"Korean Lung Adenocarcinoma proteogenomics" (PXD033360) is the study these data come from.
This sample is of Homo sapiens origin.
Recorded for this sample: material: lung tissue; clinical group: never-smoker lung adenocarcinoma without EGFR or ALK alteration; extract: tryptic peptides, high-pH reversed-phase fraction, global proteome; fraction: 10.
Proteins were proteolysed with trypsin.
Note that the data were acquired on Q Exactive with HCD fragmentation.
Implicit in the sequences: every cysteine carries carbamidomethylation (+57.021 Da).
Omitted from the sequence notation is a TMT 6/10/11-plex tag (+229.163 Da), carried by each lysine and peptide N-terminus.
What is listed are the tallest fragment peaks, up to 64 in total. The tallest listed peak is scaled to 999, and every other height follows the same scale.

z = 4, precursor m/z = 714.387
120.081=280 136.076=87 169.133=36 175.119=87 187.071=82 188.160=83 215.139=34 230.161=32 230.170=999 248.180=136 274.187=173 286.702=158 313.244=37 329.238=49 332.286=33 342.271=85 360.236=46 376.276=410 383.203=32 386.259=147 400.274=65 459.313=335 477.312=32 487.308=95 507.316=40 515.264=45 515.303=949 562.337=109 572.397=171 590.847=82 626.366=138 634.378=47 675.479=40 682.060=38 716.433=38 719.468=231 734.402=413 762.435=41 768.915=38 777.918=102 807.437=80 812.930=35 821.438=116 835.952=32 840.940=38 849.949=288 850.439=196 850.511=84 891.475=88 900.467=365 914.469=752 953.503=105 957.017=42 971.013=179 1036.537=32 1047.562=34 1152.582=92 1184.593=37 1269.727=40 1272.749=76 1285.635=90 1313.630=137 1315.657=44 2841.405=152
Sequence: GLDPERIIGATDSSGELM[Oxidation]FLMK (confidence 80%); else GLDPERIIGATDSSGELMFLM[Oxidation]K (confidence 10%)
Protein: Chromobox protein homolog 3 (CBX3, Q13185); Protein positions: 120-141
Fragment annotation (best match):
- 376.276: y1+
- 507.316: y2+
- 400.274: b2+
- 515.303: b3+
- 562.337: b8++
- 590.847: b9++
- 626.366: b10++
- 734.402: b12++
- 777.918: b13++
- 821.438: b14++
- 849.949: b15++
- 914.469: b16++
- 971.013: b17++
- 768.915: b13-H2O++
- 812.930: b14-NH3++
- 840.940: b15-H2O++
- 487.308: a3+
- 187.071: int. GE
- 383.203: int. PER
- 120.081: immonium F
- 230.170: cleaved tag